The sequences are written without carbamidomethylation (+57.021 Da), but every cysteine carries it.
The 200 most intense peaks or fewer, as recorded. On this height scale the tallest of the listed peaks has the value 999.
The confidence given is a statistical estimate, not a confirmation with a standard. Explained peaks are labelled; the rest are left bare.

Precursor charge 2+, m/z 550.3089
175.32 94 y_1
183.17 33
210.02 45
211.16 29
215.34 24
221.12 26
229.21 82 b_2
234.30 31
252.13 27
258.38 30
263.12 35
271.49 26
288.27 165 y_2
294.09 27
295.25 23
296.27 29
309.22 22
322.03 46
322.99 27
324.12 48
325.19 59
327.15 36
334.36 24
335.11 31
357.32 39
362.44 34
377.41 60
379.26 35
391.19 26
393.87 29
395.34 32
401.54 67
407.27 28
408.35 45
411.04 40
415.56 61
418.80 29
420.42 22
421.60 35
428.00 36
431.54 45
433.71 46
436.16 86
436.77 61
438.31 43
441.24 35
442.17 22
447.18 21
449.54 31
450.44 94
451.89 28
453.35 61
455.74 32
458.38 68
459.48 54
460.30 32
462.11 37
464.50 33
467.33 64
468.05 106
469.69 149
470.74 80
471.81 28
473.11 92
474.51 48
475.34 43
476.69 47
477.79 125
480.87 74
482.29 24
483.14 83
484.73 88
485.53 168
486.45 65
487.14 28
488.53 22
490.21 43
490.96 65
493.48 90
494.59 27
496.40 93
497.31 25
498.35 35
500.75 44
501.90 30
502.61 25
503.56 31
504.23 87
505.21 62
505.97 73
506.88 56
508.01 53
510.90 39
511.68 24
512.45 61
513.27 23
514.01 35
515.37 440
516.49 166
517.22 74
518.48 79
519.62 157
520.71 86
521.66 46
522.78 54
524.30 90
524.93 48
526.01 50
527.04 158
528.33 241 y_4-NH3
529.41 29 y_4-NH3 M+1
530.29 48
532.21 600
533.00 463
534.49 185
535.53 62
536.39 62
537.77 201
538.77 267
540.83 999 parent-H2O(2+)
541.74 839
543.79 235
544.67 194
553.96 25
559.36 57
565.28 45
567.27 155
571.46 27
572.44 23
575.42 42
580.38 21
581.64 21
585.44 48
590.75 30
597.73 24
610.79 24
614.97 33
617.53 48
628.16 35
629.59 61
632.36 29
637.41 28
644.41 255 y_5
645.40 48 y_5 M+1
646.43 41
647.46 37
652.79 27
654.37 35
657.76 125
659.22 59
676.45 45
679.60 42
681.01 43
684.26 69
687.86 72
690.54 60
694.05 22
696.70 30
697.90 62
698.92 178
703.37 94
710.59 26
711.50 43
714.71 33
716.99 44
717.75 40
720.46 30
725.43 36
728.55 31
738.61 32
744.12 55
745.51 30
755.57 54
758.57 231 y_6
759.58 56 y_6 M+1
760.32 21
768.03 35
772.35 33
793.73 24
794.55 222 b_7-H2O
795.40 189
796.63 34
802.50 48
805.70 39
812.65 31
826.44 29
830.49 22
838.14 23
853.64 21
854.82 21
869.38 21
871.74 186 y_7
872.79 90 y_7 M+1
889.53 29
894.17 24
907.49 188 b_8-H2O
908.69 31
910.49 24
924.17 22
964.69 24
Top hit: DP[Oxidation]LNVLK[Oxidation]P[Oxidation]R 70% or LENVENLLR 10% or none of these 20%
More than one peptide fits the precursor and some of the fragments.
Precursor neutral mass: 1098.603 Da

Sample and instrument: The biological source of the sample is Homo sapiens. The sample: strain: BT474; material: isolated integrin-associated adhesion complexes. What were the spectra measured on? LTQ FT. Fragment m/z values are accurate only to about 0.5.